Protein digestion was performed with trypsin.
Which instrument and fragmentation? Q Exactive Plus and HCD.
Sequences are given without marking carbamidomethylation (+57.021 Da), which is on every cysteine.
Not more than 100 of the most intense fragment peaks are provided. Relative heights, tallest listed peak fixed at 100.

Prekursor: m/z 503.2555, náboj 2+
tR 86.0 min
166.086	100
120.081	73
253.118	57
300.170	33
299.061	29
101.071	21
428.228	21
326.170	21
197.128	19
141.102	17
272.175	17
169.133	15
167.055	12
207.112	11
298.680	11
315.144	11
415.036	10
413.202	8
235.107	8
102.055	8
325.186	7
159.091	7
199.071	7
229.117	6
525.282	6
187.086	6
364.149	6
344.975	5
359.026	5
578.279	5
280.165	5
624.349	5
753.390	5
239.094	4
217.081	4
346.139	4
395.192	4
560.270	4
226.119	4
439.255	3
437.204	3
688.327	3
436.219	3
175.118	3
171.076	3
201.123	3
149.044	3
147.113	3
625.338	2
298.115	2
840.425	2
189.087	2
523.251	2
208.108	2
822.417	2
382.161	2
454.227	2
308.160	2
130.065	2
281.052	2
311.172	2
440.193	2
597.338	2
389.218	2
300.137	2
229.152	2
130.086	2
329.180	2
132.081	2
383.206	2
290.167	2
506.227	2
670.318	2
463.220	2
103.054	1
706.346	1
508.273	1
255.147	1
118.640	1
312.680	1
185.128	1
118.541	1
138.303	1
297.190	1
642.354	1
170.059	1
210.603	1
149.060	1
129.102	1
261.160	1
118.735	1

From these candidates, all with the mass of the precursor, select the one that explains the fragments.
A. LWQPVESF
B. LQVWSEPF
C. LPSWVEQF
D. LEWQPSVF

A fits best. The number of matched b and y ions is 10 for A, 2 for B, 2 for C and 2 for D.

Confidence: high
Assignments: 101.071 = imm Q | 102.055 = imm E | 120.081 = imm F | 159.091 = imm W | 166.086 = y1 | 169.133 = int. PV-CO | 189.087 = int. ES-CO | 197.128 = int. PV | 199.071 = int. ES-H2O | 201.123 = int. VE-CO | 217.081 = int. ES | 226.119 = int. QP | 229.117 = int. VE | 235.107 = y2-H2O | 253.118 = y2 | 272.175 = a2 | 300.170 = b2 | 308.160 = int. PVE-H2O | 315.144 = int. WQ | 325.186 = int. QPV | 326.170 = int. PVE | 364.149 = y3-H2O | 382.161 = y3 | 413.202 = int. PVES | 428.228 = b3 | 454.227 = int. QPVE | 463.220 = y4-H2O | 525.282 = b4 | 560.270 = y5-H2O | 578.279 = y5 | 624.349 = b5 | 688.327 = y6-H2O | 753.390 = b6 | 822.417 = b7-H2O | 840.425 = b7